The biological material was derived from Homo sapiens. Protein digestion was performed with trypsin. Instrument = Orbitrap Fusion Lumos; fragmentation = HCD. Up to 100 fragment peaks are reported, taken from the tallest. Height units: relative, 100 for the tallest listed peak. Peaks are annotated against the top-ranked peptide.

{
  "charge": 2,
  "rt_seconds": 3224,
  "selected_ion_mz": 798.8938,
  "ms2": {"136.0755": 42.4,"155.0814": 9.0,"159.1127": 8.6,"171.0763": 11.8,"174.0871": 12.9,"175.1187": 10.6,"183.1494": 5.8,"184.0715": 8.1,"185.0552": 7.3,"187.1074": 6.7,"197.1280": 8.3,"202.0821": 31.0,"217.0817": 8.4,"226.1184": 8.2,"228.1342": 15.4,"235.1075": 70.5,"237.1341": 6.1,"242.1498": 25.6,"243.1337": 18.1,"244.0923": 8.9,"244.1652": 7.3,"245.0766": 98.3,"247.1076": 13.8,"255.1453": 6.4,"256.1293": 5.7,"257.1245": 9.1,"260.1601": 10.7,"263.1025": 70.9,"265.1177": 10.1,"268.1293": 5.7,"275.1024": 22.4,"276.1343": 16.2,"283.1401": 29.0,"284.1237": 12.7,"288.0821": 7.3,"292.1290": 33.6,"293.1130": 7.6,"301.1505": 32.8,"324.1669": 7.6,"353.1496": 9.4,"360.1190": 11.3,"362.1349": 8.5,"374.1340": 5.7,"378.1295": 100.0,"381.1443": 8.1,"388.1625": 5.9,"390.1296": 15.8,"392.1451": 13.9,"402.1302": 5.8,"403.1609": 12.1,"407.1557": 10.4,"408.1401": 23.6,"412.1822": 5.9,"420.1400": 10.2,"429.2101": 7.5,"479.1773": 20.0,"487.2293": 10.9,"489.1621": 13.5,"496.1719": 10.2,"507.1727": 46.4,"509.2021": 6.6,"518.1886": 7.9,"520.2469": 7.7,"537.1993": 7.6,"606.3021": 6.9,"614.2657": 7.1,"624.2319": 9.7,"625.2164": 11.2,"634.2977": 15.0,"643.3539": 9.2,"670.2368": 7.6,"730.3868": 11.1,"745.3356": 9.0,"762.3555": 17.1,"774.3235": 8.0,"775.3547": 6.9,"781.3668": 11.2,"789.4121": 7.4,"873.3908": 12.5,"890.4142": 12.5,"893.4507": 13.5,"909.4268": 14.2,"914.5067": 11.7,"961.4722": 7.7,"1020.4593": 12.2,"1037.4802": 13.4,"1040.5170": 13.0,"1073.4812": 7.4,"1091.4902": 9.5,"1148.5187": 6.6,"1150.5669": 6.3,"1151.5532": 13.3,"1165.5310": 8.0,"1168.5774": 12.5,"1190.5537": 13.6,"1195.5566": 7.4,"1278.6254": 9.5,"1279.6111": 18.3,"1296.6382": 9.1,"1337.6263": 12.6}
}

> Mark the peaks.
260.1601 y2 +QI, 643.3539 y5 +HVF, 730.3868 y6 +S, 893.4507 y7 +Y, 1040.5170 y8 +F, 1168.5774 y9 +Q, 1296.6382 y10 +Q, 202.0821 b2 +NS, 301.1505 b3 +V, 429.2101 b4 +Q, 1091.4902 b9, 1190.5537 b10 +V, 1337.6263 b11 +F, 242.1498 y2-H2O, 243.1337 y2-NH3, 1150.5669 y9-H2O, 1151.5532 y9-NH3, 1278.6254 y10-H2O, 1279.6111 y10-NH3, 184.0715 b2-H2O, 185.0552 b2-NH3, 283.1401 b3-H2O, 284.1237 b3-NH3, 412.1822 b4-NH3, 1073.4812 b9-H2O, 174.0871 a2, 324.1669 int SHV, 388.1625 int YSH, 487.2293 int YSHV, 136.0755 immonium Y

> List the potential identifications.
NSVQQFYSHVFQI
Certainty: very strong
Not ruled out: n/a

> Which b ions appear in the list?
b2, b3, b4, b9, b10 and b11.

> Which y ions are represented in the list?
y2, y5, y6, y7, y8, y9 and y10.